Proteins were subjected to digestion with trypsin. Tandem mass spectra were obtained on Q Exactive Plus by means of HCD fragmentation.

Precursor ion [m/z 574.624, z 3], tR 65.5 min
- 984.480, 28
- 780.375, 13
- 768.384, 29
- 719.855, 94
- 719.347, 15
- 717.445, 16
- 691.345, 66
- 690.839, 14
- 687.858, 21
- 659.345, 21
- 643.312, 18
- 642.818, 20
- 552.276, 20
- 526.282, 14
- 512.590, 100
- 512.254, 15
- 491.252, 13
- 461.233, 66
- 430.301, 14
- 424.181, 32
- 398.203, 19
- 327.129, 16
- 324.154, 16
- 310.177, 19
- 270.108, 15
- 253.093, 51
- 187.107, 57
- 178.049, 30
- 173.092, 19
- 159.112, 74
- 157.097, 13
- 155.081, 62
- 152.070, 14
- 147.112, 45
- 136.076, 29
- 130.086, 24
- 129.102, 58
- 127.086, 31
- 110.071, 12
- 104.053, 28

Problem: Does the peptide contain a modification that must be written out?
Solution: Yes. Mods: oxidation on M14.

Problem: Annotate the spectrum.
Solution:
- 147.112: y1
- 310.177: y2
- 643.312: y5
- 984.480: y8
- 642.818: y11^2
- 691.345: y12^2
- 719.855: y13^2
- 768.384: y14^2
- 512.590: y14^3
- 187.107: b2
- 129.102: y1-H2O
- 130.086: y1-NH3
- 659.345: y12-CH4SO^2
- 687.858: y13-CH4SO^2
- 159.112: a2
- 127.086: PG-CO internal
- 155.081: PG internal
- 270.108: PGD internal
- 327.129: GPGD internal
- 398.203: PGDK internal
- 424.181: PGPGD internal
- 552.276: PGPGDK internal
- 104.053: imm. M
- 136.076: imm. Y

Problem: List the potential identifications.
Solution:
#1 VSPGPGDKPMISVM[+15.9949]YK | strong
#2 VSPGPGDKPM[+15.9949]ISVMYK | very weak
Same sequence; the site is what is uncertain.